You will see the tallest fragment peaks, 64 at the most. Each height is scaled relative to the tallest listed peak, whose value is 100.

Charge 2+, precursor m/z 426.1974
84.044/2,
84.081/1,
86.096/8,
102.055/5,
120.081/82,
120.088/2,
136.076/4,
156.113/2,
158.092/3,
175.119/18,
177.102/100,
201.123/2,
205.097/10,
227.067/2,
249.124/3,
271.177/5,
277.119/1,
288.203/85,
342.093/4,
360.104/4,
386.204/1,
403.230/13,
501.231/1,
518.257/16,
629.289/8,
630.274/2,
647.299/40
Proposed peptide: GFEDDIR
How sure: secure, 99%
Elemental formula: C36H54N10O14; Theoretical neutral mass: 850.3821 Da; Precursor error: -2.2 ppm; Cleavages seen: 5 of 6
Peak identities: [(84.044, "immonium E-H2O"), (86.096, "immonium L/I"), (102.055, "immonium E"), (120.081, "immonium F"), (158.092, "y1-NH3"), (175.119, "y1"), (177.102, "a2"), (205.097, "b2"), (249.124, "int. FE-CO"), (271.177, "y2-NH3"), (277.119, "int. FE"), (288.203, "y2"), (342.093, "int. EDD-H2O"), (360.104, "int. EDD"), (386.204, "y3-NH3"), (403.230, "y3"), (501.231, "y4-NH3"), (518.257, "y4"), (629.289, "y5-H2O"), (630.274, "y5-NH3"), (647.299, "y5")]

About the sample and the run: organism=Arabidopsis thaliana. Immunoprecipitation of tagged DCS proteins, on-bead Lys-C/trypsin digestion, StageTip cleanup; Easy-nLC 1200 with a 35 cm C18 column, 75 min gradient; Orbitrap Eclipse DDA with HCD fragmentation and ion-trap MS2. Recorded for this sample: genotype: DCS2 overexpression (YFP tag); treatment: immunoprecipitation bait DCS2 (YFP tag). Peptides were generated by digestion with trypsin. Fragmented by HCD.